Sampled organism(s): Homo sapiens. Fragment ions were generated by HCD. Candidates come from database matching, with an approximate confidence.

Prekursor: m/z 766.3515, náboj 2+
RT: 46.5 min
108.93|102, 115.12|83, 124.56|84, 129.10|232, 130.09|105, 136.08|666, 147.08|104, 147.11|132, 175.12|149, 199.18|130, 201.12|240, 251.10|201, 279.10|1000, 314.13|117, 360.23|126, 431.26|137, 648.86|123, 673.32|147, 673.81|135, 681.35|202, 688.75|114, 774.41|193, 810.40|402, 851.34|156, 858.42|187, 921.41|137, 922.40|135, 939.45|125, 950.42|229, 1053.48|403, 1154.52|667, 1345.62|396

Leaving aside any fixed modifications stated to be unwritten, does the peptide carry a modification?
No, none to report.

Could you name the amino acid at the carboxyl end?
Lysine [K].

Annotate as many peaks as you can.
129.10 y1-18
130.09 y1-17
136.08 immonium Y
147.11 y1
201.12 int. VT
251.10 a2
279.10 b2
360.23 y3
431.26 y4
681.35 y6
810.40 y7
851.34 b7
921.41 y8-17
1053.48 y9
1154.52 y10

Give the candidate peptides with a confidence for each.
YDVTDQESYANVK 99%

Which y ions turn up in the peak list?
y1, y3, y4, y6, y7, y9 and y10.

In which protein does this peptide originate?
Ras-related protein Rab-1B (RAB1B, Q9H0U4), residues 88 to 100; it is shared, with other genes numbering 1.

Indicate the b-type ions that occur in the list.
b2 and b7.

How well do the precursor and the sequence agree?
The calculated value is m/z 766.3492, and the resulting error is +3.0 ppm.